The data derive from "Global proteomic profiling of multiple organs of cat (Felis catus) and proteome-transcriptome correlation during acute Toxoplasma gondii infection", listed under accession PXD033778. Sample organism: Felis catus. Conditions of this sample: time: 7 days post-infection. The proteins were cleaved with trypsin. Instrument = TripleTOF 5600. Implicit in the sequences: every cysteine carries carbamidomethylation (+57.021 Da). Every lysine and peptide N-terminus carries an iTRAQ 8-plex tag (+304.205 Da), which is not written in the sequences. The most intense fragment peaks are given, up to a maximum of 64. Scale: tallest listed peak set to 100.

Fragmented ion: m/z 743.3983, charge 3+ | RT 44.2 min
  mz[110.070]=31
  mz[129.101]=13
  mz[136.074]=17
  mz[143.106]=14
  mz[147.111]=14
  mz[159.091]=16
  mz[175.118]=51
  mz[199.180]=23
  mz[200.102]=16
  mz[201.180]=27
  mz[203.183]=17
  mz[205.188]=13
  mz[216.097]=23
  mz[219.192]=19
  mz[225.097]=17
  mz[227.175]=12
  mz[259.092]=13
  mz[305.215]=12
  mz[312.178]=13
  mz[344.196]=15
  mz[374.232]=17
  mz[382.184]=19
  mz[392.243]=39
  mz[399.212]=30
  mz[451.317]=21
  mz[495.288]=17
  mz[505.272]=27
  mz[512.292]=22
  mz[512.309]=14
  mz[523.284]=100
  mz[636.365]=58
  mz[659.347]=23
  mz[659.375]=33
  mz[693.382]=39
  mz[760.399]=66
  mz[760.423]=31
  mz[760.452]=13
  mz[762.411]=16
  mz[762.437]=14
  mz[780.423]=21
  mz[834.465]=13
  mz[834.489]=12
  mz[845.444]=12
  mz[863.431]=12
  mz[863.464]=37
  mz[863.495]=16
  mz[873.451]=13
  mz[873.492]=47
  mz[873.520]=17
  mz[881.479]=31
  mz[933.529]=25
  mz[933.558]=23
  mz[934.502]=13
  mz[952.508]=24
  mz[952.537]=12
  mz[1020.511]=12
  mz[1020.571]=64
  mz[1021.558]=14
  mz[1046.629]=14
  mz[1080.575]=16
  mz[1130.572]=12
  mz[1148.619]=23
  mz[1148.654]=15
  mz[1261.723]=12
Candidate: SMIGSTAQQFLTFLSHR [99%]
Mods: only the fixed ones; Formula: C92[13C]7H158N27[15N]O28S; Theoretical neutral mass: 2227.1726 Da; Precursor mass error: +0.2 ppm; Intensity explained: 59%; Precursor neutral mass: 2227.173 Da; Order taken from the database: none
Ion assignments:
110.070	imm. H
175.118	y1+
200.102	int. AQ
225.097	int. SH
312.178	y2+
382.184	y3-NH3+
392.243	b1+
399.212	y3+
495.288	a2+
505.272	b2-H2O+
512.292	y4+
523.284	b2+
636.365	b3+
659.375	y5+
693.382	b4+
760.399	y6+
762.411	b5-H2O+
780.423	b5+
863.464	b6-H2O+
873.492	y7+
881.479	b6+
934.502	b7-H2O+
952.508	b7+
1020.571	y8+
1080.575	b8+
1148.619	y9+